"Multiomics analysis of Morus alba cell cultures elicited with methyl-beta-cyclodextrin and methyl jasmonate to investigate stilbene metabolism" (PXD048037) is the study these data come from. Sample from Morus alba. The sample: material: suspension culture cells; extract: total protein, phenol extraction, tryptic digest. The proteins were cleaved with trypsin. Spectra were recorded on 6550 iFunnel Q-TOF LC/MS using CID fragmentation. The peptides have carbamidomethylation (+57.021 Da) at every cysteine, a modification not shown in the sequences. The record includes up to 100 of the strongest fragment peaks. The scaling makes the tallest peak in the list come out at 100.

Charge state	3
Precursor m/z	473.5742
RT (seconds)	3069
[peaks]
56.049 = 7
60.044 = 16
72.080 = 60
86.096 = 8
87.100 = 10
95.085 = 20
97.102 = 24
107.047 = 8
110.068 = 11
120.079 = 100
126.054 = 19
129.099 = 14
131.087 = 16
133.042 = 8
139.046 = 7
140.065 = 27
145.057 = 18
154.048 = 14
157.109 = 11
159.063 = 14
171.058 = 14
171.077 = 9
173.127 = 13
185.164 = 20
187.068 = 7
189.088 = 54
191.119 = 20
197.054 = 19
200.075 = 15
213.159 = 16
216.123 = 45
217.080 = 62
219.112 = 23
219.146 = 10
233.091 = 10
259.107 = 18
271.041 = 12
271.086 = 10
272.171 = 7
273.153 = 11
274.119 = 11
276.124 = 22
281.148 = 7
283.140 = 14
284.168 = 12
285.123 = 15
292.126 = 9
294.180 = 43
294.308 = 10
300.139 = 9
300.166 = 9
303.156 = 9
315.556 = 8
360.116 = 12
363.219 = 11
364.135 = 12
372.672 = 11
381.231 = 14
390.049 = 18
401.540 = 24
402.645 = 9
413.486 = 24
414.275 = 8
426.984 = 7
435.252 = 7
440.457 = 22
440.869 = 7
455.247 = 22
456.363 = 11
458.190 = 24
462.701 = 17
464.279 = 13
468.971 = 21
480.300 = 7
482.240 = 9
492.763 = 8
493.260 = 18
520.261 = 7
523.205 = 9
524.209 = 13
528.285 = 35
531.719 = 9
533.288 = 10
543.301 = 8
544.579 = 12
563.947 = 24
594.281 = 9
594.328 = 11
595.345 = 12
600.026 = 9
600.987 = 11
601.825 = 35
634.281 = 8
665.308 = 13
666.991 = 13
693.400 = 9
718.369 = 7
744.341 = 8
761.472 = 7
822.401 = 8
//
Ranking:
#1 SEFAGSFVNVPHK (99%)
Modifications: none
Molecular formula: C65H95N17O19
Error: +1.2 ppm
Share of listed intensity explained: 30%
Backbone bonds with an ion: 8 of 12
Observed mass: 1417.701 Da
Specificity: one end was not made by the enzyme
Stretches of unproven order: S1-E2, G5-F7, H12-K13
Fragment assignments:
284.17 y2
381.23 y3
191.12 y3(2+)
480.30 y4
594.33 y5
693.40 y6
492.76 y9(2+)
528.29 y10(2+)
601.83 y11(2+)
217.08 b2
455.25 y8-H2O(2+)
60.04 a1
189.09 a2
274.12 internal GSF-H2O
292.13 internal GSF
72.08 V immonium
120.08 F immonium